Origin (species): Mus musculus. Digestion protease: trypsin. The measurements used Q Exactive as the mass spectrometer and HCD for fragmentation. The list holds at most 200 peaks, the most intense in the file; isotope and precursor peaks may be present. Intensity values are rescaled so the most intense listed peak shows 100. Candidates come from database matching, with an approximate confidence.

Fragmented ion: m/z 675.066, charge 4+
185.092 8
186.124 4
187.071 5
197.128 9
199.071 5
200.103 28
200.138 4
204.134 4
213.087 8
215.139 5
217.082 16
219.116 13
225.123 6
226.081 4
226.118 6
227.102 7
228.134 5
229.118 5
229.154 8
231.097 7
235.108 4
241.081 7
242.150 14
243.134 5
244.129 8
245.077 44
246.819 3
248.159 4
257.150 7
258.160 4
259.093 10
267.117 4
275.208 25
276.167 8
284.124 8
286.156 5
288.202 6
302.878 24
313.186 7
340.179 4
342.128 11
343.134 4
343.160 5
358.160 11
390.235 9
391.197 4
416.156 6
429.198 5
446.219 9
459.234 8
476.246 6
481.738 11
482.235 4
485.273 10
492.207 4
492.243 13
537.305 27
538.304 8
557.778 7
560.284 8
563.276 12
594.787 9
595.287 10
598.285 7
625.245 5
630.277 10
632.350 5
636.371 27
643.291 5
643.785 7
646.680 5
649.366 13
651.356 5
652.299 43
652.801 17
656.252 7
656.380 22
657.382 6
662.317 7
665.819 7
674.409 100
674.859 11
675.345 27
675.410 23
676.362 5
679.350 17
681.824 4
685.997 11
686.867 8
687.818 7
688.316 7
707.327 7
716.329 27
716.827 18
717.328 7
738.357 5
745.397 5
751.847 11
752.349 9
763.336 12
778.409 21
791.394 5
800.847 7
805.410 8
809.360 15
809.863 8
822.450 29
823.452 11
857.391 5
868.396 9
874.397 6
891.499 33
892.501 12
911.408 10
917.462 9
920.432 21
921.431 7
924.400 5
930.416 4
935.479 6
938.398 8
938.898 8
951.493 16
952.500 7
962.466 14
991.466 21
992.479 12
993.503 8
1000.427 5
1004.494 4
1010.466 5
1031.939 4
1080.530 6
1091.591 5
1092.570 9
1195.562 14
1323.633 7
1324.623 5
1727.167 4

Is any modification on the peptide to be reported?
None.

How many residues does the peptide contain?
Length: 25 residues.

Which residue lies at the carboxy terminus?
Lysine, written K.

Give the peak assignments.
mz,ion
275.208,y2
390.235,y3
537.305,y4
636.371,y5
822.450,y6
951.493,y7
476.246,y7++
1080.530,y8
1195.562,y9
598.285,y9++
1323.633,y11
662.317,y11++
868.396,y15++
200.138,b2
679.350,b7
340.179,b7++
446.219,b9++
962.466,b10
481.738,b10++
594.787,b12++
652.299,b13++
687.818,b14++
716.329,b15++
751.847,b16++
809.360,b17++
938.398,b19++
874.397,b9-NH3
643.291,b13-H2O++
643.785,b13-NH3++
707.327,b15-H2O++
800.847,b17-NH3++
651.356,a7
200.103,internal-AGA
284.124,internal-PDA
342.128,internal-PED
343.160,internal-STGP
391.197,internal-FDK
625.245,internal-PDAPED
343.134,internal-PED isotope
482.235,b10++ isotope
538.304,y4 isotope
595.287,b12++ isotope
652.801,b13++ isotope
688.316,b14++ isotope
716.827,b15++ isotope
717.328,b15++ 2nd isotope
752.349,b16++ isotope
809.863,b17++ isotope
823.452,y6 isotope
938.898,b19++ isotope
952.500,y7 isotope

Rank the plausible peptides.
KASTGPHPDAPEDAGADEEWVFDKK
Confidence in the match: very strong, 99%
Further peaks fit a co-eluting peptide: DELADEIANSSGK (2+), giving y2 204.134, b2 245.077, b3 358.160, b4 429.198, y5 492.243, y6 563.276, y7 676.362, y8 805.410, b8 857.391, y9 920.432, y10 991.466